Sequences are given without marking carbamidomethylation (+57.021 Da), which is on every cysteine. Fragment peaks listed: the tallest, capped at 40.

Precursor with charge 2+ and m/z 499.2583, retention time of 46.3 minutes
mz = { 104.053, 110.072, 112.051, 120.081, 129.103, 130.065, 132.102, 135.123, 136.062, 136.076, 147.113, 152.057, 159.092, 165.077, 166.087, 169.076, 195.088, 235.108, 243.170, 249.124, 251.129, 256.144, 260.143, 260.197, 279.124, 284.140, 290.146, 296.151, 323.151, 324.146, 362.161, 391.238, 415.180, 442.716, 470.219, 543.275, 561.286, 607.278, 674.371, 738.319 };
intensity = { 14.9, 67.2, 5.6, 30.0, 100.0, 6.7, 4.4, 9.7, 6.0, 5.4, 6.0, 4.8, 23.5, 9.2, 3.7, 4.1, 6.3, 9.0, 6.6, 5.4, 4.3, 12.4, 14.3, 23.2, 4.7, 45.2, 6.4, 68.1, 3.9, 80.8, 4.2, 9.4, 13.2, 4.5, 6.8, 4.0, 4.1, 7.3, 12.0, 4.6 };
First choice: HWPWMKL
Probability correct: 90%
Modified residues: none; Chemical formula: C50H68N12O8S; Monoisotopic mass: 996.5004 Da; Error: +1.7 ppm; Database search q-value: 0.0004; Order not shown by the fragments: H1-W2, P3-W4
Identified fragments:
* 104.053 = Imm-M
* 110.072 = Imm-H
* 132.102 = y1
* 159.092 = Imm-W
* 243.170 = y2-NH3
* 256.144 = int(WP-CO)
* 260.143 = int(MK)
* 260.197 = y2
* 284.140 = int(WP)
* 296.151 = a2
* 324.146 = b2
* 391.238 = y3
* 415.180 = int(PWM)
* 470.219 = int(WPW)
* 543.275 = int(PWMK)
* 607.278 = b4
* 674.371 = y5
* 738.319 = b5

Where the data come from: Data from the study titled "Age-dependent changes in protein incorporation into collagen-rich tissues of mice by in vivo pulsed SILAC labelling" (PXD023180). The sample was prepared from Mus musculus. Recorded for this sample: treatment: pulsed SILAC heavy lysine diet. Proteins were cut into peptides with trypsin. The fragmentation method was HCD.